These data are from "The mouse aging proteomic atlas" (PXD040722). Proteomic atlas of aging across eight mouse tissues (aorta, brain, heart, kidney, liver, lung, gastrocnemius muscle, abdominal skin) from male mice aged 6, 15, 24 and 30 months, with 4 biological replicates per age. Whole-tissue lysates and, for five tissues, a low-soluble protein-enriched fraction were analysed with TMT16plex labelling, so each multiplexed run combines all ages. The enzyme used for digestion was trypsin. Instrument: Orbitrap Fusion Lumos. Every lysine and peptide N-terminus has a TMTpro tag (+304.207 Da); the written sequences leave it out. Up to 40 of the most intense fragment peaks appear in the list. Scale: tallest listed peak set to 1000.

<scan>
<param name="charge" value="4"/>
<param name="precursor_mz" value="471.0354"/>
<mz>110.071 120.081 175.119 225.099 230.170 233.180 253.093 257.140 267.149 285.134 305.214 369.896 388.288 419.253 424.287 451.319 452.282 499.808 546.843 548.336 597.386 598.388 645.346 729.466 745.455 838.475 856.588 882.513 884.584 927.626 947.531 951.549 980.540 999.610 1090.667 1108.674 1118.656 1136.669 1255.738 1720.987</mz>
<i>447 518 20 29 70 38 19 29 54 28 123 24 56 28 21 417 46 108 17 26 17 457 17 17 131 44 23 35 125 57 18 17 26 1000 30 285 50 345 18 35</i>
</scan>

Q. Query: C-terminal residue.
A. Lysine, written K.

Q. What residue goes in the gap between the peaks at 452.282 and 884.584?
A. They sit 432.302 apart, and that matches lysine (K) with a TMTpro tag (residue mass 432.302).

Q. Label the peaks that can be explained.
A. [(451.319, "y1 +K"), (598.388, "y2 +F"), (745.455, "y3 +F"), (882.513, "y4 +H"), (452.282, "b1 +F"), (884.584, "b2 +K"), (999.610, "b3 +D"), (1136.669, "b4 +H"), (1118.656, "b4-18"), (424.287, "a1"), (856.588, "a2"), (1108.674, "a4"), (225.099, "int. DH-28"), (253.093, "int. DH"), (257.140, "int. HF-28"), (285.134, "int. HF"), (548.336, "int. KD"), (110.071, "imm(H)"), (120.081, "imm(F)"), (305.214, "whole tag")]

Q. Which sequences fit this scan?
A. FKDHFFK
Assignment confidence: high, 99%

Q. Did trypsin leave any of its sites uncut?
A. 1 (after K2).

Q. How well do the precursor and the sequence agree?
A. The mass error is -0.3 ppm, as the calculated m/z is 471.0355.

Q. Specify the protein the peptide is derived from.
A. SH3 and cysteine-rich domain-containing protein 3 (Stac3, Q8BZ71), residues 91 to 97.